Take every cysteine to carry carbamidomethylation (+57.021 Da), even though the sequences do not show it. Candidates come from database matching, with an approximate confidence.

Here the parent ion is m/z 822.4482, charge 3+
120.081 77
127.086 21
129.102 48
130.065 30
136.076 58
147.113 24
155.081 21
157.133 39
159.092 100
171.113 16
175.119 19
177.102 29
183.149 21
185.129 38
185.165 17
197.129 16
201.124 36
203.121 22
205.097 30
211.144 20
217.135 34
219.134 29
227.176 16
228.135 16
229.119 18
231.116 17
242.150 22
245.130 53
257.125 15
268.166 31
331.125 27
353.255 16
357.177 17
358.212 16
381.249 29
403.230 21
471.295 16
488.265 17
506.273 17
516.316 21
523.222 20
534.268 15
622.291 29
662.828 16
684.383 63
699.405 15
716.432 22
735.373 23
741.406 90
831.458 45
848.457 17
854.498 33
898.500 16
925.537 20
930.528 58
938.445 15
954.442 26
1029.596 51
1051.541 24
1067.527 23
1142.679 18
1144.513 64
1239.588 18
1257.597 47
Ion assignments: [(147.113, "y(1)"), (403.230, "y(4)"), (516.316, "y(5)"), (716.432, "y(7)"), (831.458, "y(8)"), (930.528, "y(9)"), (1029.596, "y(10)"), (1142.679, "y(11)"), (155.081, "b(2)"), (268.166, "b(3)"), (381.249, "b(4)"), (954.442, "b(9)"), (1067.527, "b(10)"), (129.102, "y(1)-H2O"), (201.124, "y(2)-NH3"), (699.405, "y(7)-NH3"), (127.086, "a(2)"), (353.255, "a(4)"), (257.125, "int(NAA)")]
Likeliest peptide: GPIINQGCNIQQIVVDTVLNAAK
Estimated confidence: 99%
Modified residues: only the fixed ones; Elemental formula: C106H181N31O34S; Intensity explained: 29%; Backbone bonds with an ion: 13 of 22; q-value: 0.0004; Neutral mass: 2464.323 Da

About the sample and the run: Enzymatic digestion was performed using trypsin. Precursors were fragmented using HCD; instrument: Orbitrap Exploris 480.